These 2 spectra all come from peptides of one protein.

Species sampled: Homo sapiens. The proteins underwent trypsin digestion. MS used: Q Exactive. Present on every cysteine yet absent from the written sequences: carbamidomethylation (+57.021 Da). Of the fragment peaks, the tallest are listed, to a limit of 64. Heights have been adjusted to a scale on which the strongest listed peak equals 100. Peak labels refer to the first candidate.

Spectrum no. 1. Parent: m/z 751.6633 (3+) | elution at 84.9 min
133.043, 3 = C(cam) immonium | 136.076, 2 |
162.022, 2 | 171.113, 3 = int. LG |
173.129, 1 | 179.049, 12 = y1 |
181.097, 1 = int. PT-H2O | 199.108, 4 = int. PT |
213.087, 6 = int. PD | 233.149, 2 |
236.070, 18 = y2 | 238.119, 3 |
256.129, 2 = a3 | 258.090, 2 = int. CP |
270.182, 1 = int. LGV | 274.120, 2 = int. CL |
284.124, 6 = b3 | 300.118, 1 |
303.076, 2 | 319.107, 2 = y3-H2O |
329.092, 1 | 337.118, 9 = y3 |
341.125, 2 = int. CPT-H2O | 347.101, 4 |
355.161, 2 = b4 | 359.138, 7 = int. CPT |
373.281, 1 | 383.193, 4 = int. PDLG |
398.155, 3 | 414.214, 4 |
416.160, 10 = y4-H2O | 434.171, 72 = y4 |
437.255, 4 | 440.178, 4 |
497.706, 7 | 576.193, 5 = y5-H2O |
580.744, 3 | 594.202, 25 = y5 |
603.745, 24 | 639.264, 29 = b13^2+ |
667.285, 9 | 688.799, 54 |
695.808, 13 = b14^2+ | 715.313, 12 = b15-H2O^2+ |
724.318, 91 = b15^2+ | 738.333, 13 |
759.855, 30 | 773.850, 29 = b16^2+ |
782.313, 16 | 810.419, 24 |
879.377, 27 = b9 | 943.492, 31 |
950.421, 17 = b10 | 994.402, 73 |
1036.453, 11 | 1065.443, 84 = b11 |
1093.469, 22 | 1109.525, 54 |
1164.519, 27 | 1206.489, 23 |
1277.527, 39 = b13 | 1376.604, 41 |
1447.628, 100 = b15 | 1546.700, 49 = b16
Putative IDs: {"APDAGGCLHADPDLGVLCPTGC": "almost certain, 99%"}

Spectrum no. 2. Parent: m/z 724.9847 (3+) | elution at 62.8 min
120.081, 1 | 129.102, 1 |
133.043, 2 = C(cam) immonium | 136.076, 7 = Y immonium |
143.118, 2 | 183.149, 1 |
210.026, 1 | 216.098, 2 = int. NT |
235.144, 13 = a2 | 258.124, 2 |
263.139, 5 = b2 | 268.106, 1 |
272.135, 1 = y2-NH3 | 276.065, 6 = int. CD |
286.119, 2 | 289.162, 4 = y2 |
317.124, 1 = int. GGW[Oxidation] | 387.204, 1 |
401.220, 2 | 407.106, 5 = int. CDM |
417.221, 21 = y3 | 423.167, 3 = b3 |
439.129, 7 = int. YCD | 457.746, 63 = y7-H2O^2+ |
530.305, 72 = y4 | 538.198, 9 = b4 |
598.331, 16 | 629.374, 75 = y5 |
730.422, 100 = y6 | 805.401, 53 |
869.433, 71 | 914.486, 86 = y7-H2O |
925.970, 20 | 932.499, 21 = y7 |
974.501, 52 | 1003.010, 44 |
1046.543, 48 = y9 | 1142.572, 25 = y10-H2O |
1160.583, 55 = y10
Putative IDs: {"VYCDMNTENGGW[Oxidation]TVIQNR": "highly likely, 90%"}

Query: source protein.
Fibrinogen beta chain (FGB, P02675).

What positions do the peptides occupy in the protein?
APDAGGCLHADPDLGVLCPTGC (89-110), VYCDMNTENGGWTVIQNR (268-285).

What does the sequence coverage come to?
They account for 40 of the protein's 491 residues (8%).